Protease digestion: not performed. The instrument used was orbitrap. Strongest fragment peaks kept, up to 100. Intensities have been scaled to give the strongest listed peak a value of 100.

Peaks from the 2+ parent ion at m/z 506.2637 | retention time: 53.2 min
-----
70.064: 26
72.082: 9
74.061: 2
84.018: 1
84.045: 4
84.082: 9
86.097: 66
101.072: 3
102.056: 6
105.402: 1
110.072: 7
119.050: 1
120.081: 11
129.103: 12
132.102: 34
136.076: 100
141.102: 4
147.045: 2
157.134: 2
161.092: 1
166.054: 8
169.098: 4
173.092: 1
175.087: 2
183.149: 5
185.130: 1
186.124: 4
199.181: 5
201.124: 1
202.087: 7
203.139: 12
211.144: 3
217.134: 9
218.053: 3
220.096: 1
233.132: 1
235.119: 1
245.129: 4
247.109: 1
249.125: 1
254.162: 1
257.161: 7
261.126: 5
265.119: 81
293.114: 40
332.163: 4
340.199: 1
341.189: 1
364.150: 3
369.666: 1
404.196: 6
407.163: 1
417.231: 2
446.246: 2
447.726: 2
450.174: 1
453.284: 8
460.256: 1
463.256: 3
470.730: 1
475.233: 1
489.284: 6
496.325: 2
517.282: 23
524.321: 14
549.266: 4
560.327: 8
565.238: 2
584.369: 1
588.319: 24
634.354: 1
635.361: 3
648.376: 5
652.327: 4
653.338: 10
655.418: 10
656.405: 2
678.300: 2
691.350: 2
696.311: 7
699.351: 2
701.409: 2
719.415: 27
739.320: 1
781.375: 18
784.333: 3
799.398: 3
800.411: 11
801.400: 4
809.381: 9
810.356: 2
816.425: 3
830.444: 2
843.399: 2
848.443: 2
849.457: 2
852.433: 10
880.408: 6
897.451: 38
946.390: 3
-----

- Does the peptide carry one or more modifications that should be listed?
  Yes, the peptide carries oxidation on M6.

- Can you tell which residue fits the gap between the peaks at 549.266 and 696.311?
  They sit 147.045 apart, and that matches methionine (M) with oxidation (residue mass 147.035).

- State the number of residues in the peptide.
  9 residues in total.

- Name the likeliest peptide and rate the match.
  YEAGKM[Oxidation]LAI (99%)

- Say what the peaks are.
  132.102,y1
203.139,y2
463.256,y4
648.376,y6
719.415,y7
848.443,y8
293.114,b2
364.150,b3
549.266,b5
696.311,b6
809.381,b7
185.130,y2-H2O
655.418,y7-CH4SO
830.444,y8-H2O
678.300,b6-H2O
816.425,b8-CH4SO
265.119,a2
186.124,internal GK
233.132,internal M[Oxidation]L-CO
257.161,internal AGK
261.126,internal M[Oxidation]L
332.163,internal M[Oxidation]LA
404.196,internal AGKM[Oxidation]
446.246,internal GKM[Oxidation]L
460.256,internal KM[Oxidation]LA
84.045,imm. E-H2O
84.082,imm. K-NH3
86.097,imm. L/I
102.056,imm. E
136.076,imm. Y

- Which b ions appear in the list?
  b2, b3, b5, b6 and b7.

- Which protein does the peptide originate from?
  G2/M phase-specific E3 ubiquitin-protein ligase (G2E3, Q7L622), residues 447 to 455.

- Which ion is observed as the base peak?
  It is imm. Y at m/z 136.076: the immonium ion of tyrosine.